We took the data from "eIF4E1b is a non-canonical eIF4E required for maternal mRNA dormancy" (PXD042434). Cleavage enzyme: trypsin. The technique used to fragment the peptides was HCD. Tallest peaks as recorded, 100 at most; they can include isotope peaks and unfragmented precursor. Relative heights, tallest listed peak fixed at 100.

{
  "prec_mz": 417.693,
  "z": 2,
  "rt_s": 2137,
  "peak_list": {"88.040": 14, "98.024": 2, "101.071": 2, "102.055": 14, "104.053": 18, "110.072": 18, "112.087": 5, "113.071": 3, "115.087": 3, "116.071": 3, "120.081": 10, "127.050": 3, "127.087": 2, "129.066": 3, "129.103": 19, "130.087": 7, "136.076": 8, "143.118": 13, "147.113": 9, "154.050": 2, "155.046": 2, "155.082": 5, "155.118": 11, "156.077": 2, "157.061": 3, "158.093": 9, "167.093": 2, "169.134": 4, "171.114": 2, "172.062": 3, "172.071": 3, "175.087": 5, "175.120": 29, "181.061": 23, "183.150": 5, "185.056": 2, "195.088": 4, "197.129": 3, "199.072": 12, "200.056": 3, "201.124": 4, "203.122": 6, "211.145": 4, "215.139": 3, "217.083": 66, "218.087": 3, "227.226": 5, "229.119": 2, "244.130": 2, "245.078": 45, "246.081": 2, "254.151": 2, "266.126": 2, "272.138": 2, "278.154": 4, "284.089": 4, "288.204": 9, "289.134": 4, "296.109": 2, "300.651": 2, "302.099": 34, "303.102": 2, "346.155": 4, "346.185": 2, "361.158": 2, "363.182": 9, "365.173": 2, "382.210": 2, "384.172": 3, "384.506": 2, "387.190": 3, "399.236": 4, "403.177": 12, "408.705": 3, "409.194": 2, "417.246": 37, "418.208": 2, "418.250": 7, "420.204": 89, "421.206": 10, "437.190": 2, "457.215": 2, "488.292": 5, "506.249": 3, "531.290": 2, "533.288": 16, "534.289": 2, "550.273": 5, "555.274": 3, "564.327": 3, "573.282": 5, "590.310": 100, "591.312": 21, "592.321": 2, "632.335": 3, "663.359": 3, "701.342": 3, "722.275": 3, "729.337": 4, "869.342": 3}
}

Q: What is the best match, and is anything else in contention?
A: DEGIGGMR 0.99

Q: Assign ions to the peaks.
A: 175.120 (y1); 363.182 (y3); 420.204 (y4); 533.288 (y5); 590.310 (y6); 245.078 (b2); 302.099 (b3); 158.093 (y1-NH3); 289.134 (y2-NH3); 346.155 (y3-NH3); 403.177 (y4-NH3); 573.282 (y6-NH3); 701.342 (y7-H2O); 284.089 (b3-H2O); 88.040 (a1); 217.083 (a2); 143.118 (GI-CO internal); 171.114 (GI internal); 102.055 (imm(E)); 104.053 (imm(M)); 112.087 (imm(R-NH3)); 218.087 (a2 M+1); 246.081 (b2 M+1); 303.102 (b3 M+1); 421.206 (y4 M+1); 534.289 (y5 M+1); 591.312 (y6 M+1); 592.321 (y6 M+2)